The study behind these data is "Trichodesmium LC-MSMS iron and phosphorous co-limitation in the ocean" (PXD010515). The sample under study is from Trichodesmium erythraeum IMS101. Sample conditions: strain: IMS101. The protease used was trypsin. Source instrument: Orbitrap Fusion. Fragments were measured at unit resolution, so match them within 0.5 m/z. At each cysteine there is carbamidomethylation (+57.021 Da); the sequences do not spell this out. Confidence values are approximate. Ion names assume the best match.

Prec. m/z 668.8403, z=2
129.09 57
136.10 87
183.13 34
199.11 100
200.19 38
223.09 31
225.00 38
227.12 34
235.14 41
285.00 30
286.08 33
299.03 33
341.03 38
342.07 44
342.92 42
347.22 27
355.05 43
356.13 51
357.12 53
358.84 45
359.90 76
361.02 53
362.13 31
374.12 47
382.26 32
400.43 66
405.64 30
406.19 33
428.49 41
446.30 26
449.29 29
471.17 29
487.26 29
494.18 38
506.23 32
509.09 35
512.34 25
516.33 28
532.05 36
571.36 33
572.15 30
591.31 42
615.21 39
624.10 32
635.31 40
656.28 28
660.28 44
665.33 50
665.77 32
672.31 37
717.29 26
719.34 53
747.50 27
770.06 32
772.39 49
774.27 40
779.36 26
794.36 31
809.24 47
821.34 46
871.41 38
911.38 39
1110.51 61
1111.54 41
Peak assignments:
- 374.12: y3+ +NLK
- 665.33: y5+ +YQ
- 794.36: y6+ +E
- 1110.51: y9+ +DNS
- 227.12: b2+ +LL
- 342.07: b3+ +D
- 672.31: b6+ +NSE
- 129.09: y1-H2O+
- 356.13: y3-H2O+
- 199.11: a2+
- 136.10: Y immonium
- 1111.54: y9+ 13C
Possible sequences: {"LLDNSEYQNLK": 0.99}
Modifications: none | Molecular formula: C58H93N15O21 | Theoretical neutral mass: 1335.6670 Da | Mass error: -0.7 ppm | Intensity explained: 25% | Measured neutral mass: 1335.666 Da | Residues whose order the peaks leave open: N4-S5, Y7-Q8, N9-K11